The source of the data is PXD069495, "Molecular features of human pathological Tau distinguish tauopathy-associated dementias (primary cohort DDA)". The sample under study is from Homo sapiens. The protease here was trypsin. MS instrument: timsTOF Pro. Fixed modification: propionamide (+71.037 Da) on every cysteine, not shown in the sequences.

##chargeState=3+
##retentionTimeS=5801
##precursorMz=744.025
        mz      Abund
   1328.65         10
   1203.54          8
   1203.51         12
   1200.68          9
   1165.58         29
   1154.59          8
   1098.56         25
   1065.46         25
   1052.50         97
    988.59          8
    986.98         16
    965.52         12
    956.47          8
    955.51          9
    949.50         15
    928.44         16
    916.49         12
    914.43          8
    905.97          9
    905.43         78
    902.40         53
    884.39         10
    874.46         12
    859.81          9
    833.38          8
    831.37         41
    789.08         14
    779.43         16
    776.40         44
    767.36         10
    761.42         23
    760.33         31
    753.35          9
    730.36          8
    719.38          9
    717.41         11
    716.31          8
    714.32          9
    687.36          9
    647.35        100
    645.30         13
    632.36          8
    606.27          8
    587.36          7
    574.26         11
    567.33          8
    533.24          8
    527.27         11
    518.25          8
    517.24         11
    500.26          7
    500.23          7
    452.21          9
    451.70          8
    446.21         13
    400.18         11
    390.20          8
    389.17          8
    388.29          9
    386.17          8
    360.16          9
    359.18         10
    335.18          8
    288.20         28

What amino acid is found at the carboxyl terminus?
R, that is, arginine.

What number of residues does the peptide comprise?
The peptide has 21 residues.

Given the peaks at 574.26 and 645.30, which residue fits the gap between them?
The gap equals 71.04 and corresponds to alanine (A), which has a residue mass of 71.04.

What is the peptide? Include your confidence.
{"M[Oxidation]GGLAAGADAAYIFEEPFDIR": "99%"}

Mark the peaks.
y2 288.20
IFE internal 390.20
b5 446.21
b6 517.24
b7 574.26
b8 645.30
y5 647.35
b9 760.33
b10-CH4SO 767.36
y6 776.40
b10 831.37
b11-H2O 884.39
b11 902.40
y7 905.43
y17^2 928.44
y8 1052.50
b12 1065.46
y9 1165.58
y10 1328.65

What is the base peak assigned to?
The peak at m/z 647.35 is y5: the last 5 residues (PFDIR), charge 1+.

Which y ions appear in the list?
y2, y5, y6, y7, y8, y9, y10 and y17.